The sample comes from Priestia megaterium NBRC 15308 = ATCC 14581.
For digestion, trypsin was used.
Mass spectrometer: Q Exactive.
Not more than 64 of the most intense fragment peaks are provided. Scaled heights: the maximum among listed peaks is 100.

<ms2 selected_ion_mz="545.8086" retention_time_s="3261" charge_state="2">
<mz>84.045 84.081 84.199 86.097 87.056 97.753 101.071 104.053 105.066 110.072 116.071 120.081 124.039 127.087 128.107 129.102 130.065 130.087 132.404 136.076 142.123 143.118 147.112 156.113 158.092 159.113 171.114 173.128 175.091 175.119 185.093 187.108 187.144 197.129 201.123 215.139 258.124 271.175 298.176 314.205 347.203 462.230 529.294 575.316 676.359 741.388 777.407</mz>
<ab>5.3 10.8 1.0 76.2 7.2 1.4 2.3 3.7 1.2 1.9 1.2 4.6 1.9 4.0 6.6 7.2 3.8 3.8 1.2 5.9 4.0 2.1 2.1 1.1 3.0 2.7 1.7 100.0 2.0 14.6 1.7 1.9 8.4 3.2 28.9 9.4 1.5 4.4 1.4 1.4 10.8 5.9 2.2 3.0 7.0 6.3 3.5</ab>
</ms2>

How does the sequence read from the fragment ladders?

Given a precursor m/z of 545.8086 and a charge of 2+, the neutral mass equals 1089.603 Da.

y series, read from the C-terminus, beginning at water plus a proton (19.018):
y1 175.119: +156.101 = R
y3 347.203: +172.084 = a gap (could be A + T, in either order)
y4 462.230: +115.027 = D
y5 575.316: +113.086 = L/I
y6 676.359: +101.043 = T
y7 777.407: +101.048 = T
MH+ - last y ion: 313.20 = residues not identified by this step

b ions in order from the N-terminus, measured from a proton (1.007):
b2 201.123: +200.116 = a gap (could be L/I + S, or T + V, in either order)
b3 314.205: +113.082 = L/I

Together the steps give <200.116>LTTLD<172.084>R, with each open stretch written as its mass. Each L may be isoleucine.

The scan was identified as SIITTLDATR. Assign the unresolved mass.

200.116 = SI (calculated 200.116)
172.084 = AT (calculated 172.085)
Its calculated mass is 1089.603 Da, and the precursor gives 1089.603.

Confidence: very high, 99%
Explained peaks: 175.119 y1, 347.203 y3, 462.230 y4, 575.316 y5, 676.359 y6, 777.407 y7, 201.123 b2, 314.205 b3, 158.092 y1-NH3, 173.128 a2, 187.144 int(IT-CO), 197.129 int(IT-H2O), 215.139 int(IT), 86.097 Imm-L/I